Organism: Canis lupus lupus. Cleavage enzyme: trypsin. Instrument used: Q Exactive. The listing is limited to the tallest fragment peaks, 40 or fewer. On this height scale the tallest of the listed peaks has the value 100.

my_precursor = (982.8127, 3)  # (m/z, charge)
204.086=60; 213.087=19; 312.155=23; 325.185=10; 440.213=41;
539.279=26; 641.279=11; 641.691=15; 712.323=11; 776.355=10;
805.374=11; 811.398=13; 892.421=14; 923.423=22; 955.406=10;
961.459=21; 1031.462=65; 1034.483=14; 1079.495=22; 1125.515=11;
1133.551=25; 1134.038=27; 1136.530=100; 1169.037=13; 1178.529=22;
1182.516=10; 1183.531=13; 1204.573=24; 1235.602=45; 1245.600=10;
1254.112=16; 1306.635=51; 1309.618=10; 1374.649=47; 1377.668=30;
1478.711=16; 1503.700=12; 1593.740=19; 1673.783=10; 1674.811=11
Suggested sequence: DPVQVAAPSDHGVGIEPVFPENTENAEK
Match probability: 90%
Mods: none; Molecular formula: C128H196N34O46; Monoisotopic mass: 2945.4043 Da; Precursor mass error: +4.1 ppm; Share of listed intensity explained: 41%; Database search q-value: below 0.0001; Protein's organism: Canis lupus; Precursor neutral mass: 2945.416 Da; Stretches of unproven order: D1-P2, P8-V13, G14-I15, P17-V18, P20-E21, N22-K28
Matched peaks: y7 = 805.374, y9 = 1031.462, y10 = 1178.529, y12 = 1374.649, y13 = 1503.700, y15 = 1673.783, y21 2+ = 1133.551, y22 2+ = 1169.037, y23 2+ = 1204.573, y24 2+ = 1254.112, b2 = 213.087, b3 = 312.155, b4 = 440.213, b5 = 539.279, y24-NH3 2+ = 1245.600, y25-NH3 2+ = 1309.618, PVQ internal = 325.185
Likely also present: GTGGVDTAAVGGVFDVSNADR [z=2] - y7 = 776.355, y8 = 923.423, y11 = 1136.530, y12 = 1235.602, y13 = 1306.635, y14 = 1377.668, y16 = 1593.740